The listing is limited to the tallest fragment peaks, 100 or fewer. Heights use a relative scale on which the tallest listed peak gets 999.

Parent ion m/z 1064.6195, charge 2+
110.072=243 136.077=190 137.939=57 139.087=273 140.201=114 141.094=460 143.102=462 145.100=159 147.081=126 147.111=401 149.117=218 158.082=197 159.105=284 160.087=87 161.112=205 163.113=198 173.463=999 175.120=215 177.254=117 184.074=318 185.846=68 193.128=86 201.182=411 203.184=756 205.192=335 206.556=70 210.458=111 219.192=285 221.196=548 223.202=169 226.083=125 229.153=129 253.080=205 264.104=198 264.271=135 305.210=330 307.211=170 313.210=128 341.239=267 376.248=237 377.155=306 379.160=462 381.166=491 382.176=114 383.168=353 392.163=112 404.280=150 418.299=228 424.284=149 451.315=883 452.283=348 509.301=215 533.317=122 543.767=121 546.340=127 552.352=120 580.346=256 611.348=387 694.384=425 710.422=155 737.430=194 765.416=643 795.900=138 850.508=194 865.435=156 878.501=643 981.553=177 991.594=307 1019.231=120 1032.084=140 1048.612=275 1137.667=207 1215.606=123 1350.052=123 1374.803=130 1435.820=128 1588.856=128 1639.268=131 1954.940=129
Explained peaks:
a1: 424.284
y1: 451.315
b1: 452.283
b2: 509.301
a3: 552.352
b3: 580.346
y2: 611.348
b4: 694.384
y3: 710.422
a5: 737.430
b5: 765.416
a6: 850.508
b6: 878.501
y6: 981.553
b7: 991.594
b8: 1048.612
y8: 1137.667
Best match: [+304.2054]-FGANAILGVSLAVC[+57.0215]K[+304.2054]
Conf.: very strong, 99%
Other possibilities: n/a
Molecular formula: C82[13C]14H162N24[15N]2O25S
Precursor mass error: -4.3 ppm
Share of listed intensity explained: 28%
Bond coverage: 12 of 14
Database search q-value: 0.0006
Measured neutral mass: 2127.224 Da

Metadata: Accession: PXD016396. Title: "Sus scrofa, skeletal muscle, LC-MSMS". The sample derives from Sus scrofa domesticus. Sample conditions: run type: fraction series; strain: Duroc x Landrace x Large White crossbred; material: longissimus dorsi skeletal muscle; multiplexed diets: control (1.31% lysine), lysine deficiency (0.83% lysine), lysine rescue, pooled reference; fraction: 14. The proteins underwent trypsin digestion. Spectra were recorded on Orbitrap Fusion using HCD fragmentation.